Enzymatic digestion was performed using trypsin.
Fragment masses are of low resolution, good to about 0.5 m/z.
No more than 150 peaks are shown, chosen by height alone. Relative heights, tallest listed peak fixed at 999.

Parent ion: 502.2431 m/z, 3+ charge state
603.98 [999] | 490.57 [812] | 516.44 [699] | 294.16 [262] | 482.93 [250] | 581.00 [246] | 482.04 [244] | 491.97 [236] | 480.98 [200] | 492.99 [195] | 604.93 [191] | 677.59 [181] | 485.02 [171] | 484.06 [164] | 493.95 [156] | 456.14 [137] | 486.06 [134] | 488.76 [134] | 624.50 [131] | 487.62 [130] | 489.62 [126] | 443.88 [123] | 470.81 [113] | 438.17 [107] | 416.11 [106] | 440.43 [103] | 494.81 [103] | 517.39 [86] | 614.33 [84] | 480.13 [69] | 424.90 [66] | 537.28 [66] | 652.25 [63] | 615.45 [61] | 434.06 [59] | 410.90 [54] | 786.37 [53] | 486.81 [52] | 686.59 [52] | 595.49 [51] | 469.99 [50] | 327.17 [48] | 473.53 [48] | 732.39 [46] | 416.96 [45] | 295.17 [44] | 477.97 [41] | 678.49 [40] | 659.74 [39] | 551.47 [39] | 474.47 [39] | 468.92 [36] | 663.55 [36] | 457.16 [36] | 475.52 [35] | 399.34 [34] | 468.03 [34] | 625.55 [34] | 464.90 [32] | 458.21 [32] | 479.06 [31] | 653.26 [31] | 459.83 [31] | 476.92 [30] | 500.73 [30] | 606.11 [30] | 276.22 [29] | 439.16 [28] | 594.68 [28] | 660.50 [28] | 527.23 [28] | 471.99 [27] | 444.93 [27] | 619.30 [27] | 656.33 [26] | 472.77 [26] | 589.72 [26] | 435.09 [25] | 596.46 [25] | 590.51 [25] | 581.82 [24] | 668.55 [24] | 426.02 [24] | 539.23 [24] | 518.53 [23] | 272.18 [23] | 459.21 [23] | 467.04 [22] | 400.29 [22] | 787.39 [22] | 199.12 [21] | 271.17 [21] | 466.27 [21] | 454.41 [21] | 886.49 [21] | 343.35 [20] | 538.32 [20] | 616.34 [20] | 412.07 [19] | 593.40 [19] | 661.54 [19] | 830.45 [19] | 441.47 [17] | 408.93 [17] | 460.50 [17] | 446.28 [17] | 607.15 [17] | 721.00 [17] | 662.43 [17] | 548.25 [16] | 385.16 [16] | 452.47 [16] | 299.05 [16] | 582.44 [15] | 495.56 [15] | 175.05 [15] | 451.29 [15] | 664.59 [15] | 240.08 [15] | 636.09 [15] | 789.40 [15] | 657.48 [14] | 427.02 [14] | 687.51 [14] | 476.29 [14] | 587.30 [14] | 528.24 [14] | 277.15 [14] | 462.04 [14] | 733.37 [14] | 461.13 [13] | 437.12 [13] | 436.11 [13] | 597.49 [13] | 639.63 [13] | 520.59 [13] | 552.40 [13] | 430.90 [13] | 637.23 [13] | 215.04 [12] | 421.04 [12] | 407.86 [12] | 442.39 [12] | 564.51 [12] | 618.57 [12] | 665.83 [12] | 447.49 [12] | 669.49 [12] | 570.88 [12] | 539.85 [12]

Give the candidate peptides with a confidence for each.
EGASEAEANEIKEK - high

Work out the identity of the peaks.
y2 276.22
y7^2+ 416.11
y12^3+ 440.43
b5-H2O 456.14
b5-H2O M+1 457.16
y8^2+ 480.98
y9^2+ 516.44
y10^2+ 581.00
y11^2+ 624.50

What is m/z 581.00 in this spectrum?
For m/z 581.00, the assignment is y10^2+: the last 10 residues (EAEANEIKEK), charge 2+.